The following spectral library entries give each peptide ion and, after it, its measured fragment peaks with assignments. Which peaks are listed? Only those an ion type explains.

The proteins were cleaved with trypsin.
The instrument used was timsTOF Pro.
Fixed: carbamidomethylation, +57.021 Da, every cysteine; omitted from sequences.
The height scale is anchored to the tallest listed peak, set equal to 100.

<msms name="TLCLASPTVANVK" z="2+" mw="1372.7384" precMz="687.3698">
<moz>728.421 815.455 886.489 887.496 375.166 999.576 580.302 1159.600 571.802 571.302 631.377 274.119 711.398 868.476 414.225 347.169 541.278 470.233 646.312 678.859 364.713</moz>
<intensity>100 94 81 81 47 45 35 16 16 15 15 13 13 11 9 8 8 6 6 6 6</intensity>
<assignment>"y7" "y8" "y9" "y9 isotope" "b3" "y10" "y11^2+" "y11" "y11-NH3^2+" "y11-H2O^2+" "y6" "int(LC)" "y7-NH3" "y9-H2O" "y4-NH3" "a3" "b5-H2O" "b4-H2O" "b6" "p-NH3^2+" "y7^2+"</assignment>
</msms>
Confidence: confident

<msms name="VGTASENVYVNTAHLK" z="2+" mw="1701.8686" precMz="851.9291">
<moz>945.506 802.392 758.364 773.894 741.342 843.431 1158.608 1044.568 468.286 642.276 416.209 678.847 311.171 260.194 683.368 764.885 714.348</moz>
<intensity>100 49 37 34 33 28 23 23 21 19 19 18 17 17 17 15 15</intensity>
<assignment>"y8" "y15^2+" "b8" "y14^2+" "b8-NH3" "p-NH3^2+" "y10" "y9" "y4" "b7-NH3" "b5" "y12-H2O^2+" "b4-H2O" "y2" "y6" "y14-H2O^2+" "y13-H2O^2+"</assignment>
</msms>
Confidence: confident